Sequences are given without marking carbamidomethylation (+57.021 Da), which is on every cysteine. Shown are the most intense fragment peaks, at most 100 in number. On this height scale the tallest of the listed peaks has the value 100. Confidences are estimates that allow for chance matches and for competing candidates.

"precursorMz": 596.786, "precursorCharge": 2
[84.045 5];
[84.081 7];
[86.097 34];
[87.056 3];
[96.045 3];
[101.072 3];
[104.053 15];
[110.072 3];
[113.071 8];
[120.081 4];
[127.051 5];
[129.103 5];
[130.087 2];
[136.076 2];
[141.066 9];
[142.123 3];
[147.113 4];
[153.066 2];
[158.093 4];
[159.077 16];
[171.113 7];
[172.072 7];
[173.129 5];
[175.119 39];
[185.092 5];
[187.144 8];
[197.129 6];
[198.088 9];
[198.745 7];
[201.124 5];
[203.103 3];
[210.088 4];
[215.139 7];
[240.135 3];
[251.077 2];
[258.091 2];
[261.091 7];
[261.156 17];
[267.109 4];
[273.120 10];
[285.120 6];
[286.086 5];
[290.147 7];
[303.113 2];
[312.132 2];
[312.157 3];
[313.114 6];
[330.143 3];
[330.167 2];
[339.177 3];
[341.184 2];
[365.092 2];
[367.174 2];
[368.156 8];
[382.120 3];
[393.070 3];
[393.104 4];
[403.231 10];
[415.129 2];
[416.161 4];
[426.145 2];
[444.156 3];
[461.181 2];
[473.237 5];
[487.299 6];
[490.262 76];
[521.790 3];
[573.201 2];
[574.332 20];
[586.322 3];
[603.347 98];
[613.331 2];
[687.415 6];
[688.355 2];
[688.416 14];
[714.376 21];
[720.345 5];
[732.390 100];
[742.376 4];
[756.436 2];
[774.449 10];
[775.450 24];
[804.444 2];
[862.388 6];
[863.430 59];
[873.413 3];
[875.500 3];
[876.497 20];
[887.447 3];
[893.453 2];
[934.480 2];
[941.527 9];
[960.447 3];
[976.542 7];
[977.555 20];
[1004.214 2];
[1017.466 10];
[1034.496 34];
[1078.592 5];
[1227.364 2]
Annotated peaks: 732.390 (y6), 603.347 (y5), 490.262 (y4), 863.430 (y7), 175.119 (y1), 1034.496 (y9), 86.097 (imm L/I), 714.376 (y6-H2O), 159.077 (b2), 104.053 (imm M), 1017.466 (y9-NH3), 403.231 (y3), 273.120 (y2-NH3), 141.066 (b2-H2O), 198.088 (b3-H2O), 261.091 (int(ME)), 290.147 (y2), 172.072 (int(GN)), 313.114 (b4-NH3), 84.045 (imm E-H2O), 201.124 (int(IS)), 173.129 (int(IS-CO)), 473.237 (y4-NH3), 158.093 (y1-NH3), 444.156 (b5-NH3), 312.157 (int(EIS-H2O)), 960.447 (y8-NH3), 586.322 (y5-NH3), 87.056 (imm N), 330.143 (b4), 312.132 (b4-H2O), 330.167 (int(EIS)), 573.201 (b6-NH3), 303.113 (int(GNM)), 461.181 (b5)
Leading candidate: GTGNMEISLDR
Estimated probability: 99%
Modifications: none; Formula: C47H81N15O19S; Monoisotopic mass: 1191.5554 Da; Explained intensity: 64%; Cleavages seen: 8 of 10; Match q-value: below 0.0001; Source protein: Transcription termination factor Rho (rho, A0A0B7H1W5); Residues: 442-452
Apparently also in the isolation window: LTTTSLSAQLR, 2+, precursor 595.84. Ions: 215.139 (b2), 487.299 (y4), 574.332 (y5), 687.415 (y6), 774.449 (y7), 875.500 (y8), 976.542 (y9)

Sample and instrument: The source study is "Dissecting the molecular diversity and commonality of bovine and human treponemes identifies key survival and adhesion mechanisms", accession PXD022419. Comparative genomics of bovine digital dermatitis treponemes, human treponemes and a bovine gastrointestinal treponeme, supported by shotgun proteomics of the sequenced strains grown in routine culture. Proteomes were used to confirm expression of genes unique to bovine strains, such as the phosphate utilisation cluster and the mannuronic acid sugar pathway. The sample: organism: Treponema phagedenis; material: cell pellet. Proteins were proteolysed with trypsin. Acquisition was done on Q Exactive.